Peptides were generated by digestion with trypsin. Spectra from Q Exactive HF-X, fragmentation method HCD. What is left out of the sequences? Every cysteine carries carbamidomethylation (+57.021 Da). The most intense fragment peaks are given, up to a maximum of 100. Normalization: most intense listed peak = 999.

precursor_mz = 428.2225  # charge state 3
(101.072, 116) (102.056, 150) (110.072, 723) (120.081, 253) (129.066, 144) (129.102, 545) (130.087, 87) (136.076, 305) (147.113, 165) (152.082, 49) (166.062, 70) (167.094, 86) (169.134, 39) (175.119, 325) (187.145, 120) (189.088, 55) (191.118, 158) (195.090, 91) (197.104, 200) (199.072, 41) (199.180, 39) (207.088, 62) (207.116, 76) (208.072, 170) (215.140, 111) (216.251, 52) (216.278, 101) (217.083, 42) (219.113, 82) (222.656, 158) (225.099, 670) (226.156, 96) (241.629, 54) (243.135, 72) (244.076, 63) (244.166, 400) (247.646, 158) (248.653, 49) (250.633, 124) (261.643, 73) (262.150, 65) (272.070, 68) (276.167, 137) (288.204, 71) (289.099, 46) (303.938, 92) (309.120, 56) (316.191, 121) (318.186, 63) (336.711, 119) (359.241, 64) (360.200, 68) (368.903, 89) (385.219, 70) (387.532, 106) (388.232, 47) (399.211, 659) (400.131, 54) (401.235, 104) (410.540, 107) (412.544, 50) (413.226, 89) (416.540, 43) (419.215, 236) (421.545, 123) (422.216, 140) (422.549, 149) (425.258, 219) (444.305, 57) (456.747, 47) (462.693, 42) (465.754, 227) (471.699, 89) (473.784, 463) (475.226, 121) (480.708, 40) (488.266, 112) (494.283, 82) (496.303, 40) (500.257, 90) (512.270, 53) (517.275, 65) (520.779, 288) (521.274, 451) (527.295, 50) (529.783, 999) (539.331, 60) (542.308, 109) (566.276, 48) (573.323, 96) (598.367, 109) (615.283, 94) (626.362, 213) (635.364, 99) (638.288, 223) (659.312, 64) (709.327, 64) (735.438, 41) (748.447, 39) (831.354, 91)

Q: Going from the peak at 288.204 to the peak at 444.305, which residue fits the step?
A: The match is arginine (R): gap 156.101, residue mass 156.101.

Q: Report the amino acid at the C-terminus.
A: Arginine [R].

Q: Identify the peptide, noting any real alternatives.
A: SHQEELDRLR (prob. 99%)

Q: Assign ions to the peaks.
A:
- y8++, 529.783
- imm(H), 110.072
- b2, 225.099
- y9+++, 399.211
- y8-NH3++, 521.274
- y1, 175.119
- y8-H2O++, 520.779
- y7++, 465.754
- a2, 197.104
- y3++, 222.656
- imm(E), 102.056
- prec-NH3+++, 422.549
- prec-H2O+++, 422.216
- y5++, 336.711
- imm(Q), 101.072
- y4-NH3, 542.308
- y6++, 401.235
- y2, 288.204
- b2-H2O, 207.088
- y3, 444.305
- y7-H2O++, 456.747
Probably mixed in: LRDHLLESEDSHTR, 4+, precursor 427.72. Ions: y2 276.167, b3 385.219, y3 413.226, y4 500.257, y5 615.283, b5 635.364, b6 748.447